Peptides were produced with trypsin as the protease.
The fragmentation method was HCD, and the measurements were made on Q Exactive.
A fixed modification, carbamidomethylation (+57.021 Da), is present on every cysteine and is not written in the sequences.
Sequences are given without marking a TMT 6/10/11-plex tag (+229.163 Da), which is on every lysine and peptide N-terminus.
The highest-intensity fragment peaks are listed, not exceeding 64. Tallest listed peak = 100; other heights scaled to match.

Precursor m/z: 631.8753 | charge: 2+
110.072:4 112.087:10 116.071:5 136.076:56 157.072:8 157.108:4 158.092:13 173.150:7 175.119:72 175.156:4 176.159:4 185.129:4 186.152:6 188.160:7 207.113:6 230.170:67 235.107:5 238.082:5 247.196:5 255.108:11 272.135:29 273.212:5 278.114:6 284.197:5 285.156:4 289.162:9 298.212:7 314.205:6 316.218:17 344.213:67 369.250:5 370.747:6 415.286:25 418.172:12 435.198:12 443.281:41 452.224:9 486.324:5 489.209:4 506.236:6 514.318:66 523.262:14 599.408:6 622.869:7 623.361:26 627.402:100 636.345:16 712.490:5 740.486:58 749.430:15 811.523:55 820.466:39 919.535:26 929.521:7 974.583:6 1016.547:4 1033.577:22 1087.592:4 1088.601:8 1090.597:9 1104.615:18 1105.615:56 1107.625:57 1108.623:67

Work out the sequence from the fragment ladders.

The neutral mass of the precursor (m/z 631.8753, 2+) is 1261.736 Da.

y ladder, read from the C-terminal end, beginning with water plus a proton (19.018):
y1 175.119: +156.101 = R
y2 289.162: +114.043 = N
y3 452.224: +163.062 = Y
y4 523.262: +71.038 = A
y5 636.345: +113.083 = L/I
y6 749.430: +113.085 = L/I
y7 820.466: +71.036 = A
y8 919.535: +99.069 = V
Subtracting the last y ion from MH+: 343.21 = N with the terminal +229.16

The b ions, taken from the N-terminus, build up from a proton (1.007):
b1 344.213: +343.206 = N with the terminal +229.16
b2 443.281: +99.068 = V
b3 514.318: +71.037 = A
b4 627.402: +113.084 = L/I
b5 740.486: +113.084 = L/I
b6 811.523: +71.037 = A
b7 974.583: +163.060 = Y
From the last b ion to the whole peptide (MH+, less water): 270.15 = tentatively N + R, order unknown

For the matched peptide, NVALLAYNR, the calculated mass is 1261.735 Da. The steps do not tell L from I, so the letters chosen there are not shown by the ladders.

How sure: very strong, 99%
Annotated peaks: 112.09 -> immonium R-NH3; 136.08 -> immonium Y; 157.11 -> y1-H2O; 158.09 -> y1-NH3; 175.12 -> y1; 185.13 -> internal-AL; 207.11 -> internal-AY-CO; 230.17 -> intact tag; 235.11 -> internal-AY; 272.14 -> y2-NH3; 278.11 -> internal-YN; 284.20 -> internal-VAL; 289.16 -> y2; 298.21 -> internal-ALL; 316.22 -> a1; 344.21 -> b1; 369.25 -> internal-ALLA; 415.29 -> a2; 435.20 -> y3-NH3; 443.28 -> b2; 452.22 -> y3; 486.32 -> a3; 506.24 -> y4-NH3; 514.32 -> b3; 523.26 -> y4; 599.41 -> a4; 622.87 -> precursor-H2O++; 623.36 -> precursor-NH3++; 627.40 -> b4; 636.35 -> y5; 712.49 -> a5; 740.49 -> b5; 749.43 -> y6; 811.52 -> b6; 820.47 -> y7; 919.54 -> y8; 974.58 -> b7